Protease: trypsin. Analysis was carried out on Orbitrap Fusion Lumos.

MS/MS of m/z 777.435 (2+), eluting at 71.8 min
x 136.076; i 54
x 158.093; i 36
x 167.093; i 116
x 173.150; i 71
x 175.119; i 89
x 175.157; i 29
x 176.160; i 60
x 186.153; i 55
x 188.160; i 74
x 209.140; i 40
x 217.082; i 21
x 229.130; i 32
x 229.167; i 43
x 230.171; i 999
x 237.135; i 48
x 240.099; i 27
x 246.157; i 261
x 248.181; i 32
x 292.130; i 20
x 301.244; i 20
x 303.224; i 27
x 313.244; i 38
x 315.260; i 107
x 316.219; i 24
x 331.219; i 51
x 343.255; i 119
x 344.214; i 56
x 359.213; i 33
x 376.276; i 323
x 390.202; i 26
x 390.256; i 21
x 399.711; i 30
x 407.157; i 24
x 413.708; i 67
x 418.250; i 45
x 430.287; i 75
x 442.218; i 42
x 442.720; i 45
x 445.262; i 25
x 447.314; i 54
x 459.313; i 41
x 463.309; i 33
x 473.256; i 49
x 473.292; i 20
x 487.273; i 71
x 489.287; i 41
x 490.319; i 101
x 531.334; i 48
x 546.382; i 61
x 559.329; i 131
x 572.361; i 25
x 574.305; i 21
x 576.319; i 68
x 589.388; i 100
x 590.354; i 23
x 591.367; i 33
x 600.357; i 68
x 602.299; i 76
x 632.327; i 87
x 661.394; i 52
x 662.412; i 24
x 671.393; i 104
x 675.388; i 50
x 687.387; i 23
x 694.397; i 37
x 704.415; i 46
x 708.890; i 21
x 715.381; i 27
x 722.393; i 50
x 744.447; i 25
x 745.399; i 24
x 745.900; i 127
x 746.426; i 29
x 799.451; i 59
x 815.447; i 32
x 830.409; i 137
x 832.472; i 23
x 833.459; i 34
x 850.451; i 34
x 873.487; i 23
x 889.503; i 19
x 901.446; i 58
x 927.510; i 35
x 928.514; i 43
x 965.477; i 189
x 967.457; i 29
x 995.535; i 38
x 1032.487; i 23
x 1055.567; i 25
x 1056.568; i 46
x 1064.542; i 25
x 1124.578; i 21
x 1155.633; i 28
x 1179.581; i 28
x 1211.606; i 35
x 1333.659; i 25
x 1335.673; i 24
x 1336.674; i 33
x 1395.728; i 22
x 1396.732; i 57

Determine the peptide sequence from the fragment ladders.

For precursor m/z 777.435 and charge 2+: neutral mass 1552.855 Da.

y ions read from the C-terminal end; the starting point is water plus a proton (19.018):
y1 376.276: +357.258 = K(+229.16)
y2 490.319: +114.043 = N
y3 589.388: +99.069 = V
y4 704.415: +115.027 = D
y5 832.472: +128.057 = Q
y6 995.535: +163.063 = Y
y7 1124.578: +129.043 = E
y8 1211.606: +87.028 = S
Intact peptide (MH+) less the final y ion: 342.26 = L/I with the terminal +229.16

The b series goes from the N-terminus, and its starting value is a proton (1.007):
b1 343.255: +342.248 = L/I with the terminal +229.16
b2 430.287: +87.032 = S
b3 559.329: +129.042 = E
b4 722.393: +163.064 = Y
b5 850.451: +128.058 = Q
b6 965.477: +115.026 = D
b7 1064.542: +99.065 = V
The last b ion falls 471.31 short of MH+ minus water, which corresponds to a gap that could be K(+229.16) + N

The assignment is (+229.16)-LSEYQDVNK(+229.16), and calculation gives its mass as 1552.850 Da. The mass differences alone cannot distinguish L from I.

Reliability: 0.99
Fragment ions:
* 376.276 = y1 +K(+229.16)
* 490.319 = y2 +N
* 589.388 = y3 +V
* 704.415 = y4 +D
* 832.472 = y5 +Q
* 995.535 = y6 +Y
* 1124.578 = y7 +E
* 1211.606 = y8 +S
* 343.255 = b1 +(+229.16)-L
* 430.287 = b2 +S
* 559.329 = b3 +E
* 722.393 = b4 +Y
* 850.451 = b5 +Q
* 965.477 = b6 +D
* 1064.542 = b7 +V
* 473.292 = y2-NH3
* 572.361 = y3-NH3
* 687.387 = y4-NH3
* 815.447 = y5-NH3
* 315.260 = a1
* 531.334 = a3
* 694.397 = a4
* 407.157 = internal-YQD
* 136.076 = imm Y
* 230.171 = tag ion